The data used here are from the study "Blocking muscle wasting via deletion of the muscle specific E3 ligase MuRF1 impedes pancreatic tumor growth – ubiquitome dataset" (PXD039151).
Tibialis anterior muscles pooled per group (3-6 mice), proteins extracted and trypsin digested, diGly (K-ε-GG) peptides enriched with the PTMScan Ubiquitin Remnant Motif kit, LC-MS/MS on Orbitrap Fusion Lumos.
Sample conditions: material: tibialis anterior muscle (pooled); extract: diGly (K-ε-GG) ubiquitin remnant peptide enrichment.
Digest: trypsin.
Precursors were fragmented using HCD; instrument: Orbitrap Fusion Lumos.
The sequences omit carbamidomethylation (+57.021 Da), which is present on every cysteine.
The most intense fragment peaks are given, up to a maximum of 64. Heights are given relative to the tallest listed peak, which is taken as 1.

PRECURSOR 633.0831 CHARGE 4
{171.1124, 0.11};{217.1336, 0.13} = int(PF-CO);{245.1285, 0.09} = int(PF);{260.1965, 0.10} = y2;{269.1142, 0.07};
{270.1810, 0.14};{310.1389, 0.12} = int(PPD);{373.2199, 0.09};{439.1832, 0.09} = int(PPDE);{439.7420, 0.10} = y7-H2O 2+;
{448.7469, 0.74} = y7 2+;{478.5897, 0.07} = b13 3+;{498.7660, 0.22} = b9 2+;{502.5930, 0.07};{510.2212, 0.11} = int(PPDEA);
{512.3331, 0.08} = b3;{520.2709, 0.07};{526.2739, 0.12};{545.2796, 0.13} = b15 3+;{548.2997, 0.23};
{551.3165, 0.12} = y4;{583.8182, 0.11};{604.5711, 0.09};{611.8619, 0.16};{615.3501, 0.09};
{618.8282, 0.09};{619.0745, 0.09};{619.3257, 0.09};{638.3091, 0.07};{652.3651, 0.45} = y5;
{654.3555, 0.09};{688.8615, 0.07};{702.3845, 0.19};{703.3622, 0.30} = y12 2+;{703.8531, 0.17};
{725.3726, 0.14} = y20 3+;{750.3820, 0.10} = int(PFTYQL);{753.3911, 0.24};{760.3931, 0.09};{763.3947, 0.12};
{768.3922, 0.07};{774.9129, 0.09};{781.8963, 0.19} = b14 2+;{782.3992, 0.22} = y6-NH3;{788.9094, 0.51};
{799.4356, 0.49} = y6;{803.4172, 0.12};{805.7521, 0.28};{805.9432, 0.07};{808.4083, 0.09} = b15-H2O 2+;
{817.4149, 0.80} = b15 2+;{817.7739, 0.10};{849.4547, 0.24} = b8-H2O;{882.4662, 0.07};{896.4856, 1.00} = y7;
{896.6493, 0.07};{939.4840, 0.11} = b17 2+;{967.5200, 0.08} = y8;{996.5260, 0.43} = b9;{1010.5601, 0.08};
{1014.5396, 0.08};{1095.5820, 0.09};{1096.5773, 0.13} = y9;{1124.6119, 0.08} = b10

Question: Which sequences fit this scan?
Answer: K[GG]LRPGSGGEKPPDEAPFTYQLK
Chance of being right: 0.95

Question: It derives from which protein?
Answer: Titin (Ttn, A2ASS6), residues 12879 to 12900.

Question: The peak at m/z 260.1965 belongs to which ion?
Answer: The peak at m/z 260.1965 belongs to y2, i.e. the last 2 residues (LK), charge 1+.

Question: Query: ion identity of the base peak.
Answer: m/z 896.4856 is assigned as y7, that is, the last 7 residues (PFTYQLK), charge 1+.

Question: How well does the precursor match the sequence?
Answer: From the calculated m/z, 633.0829, an error of +0.4 ppm follows.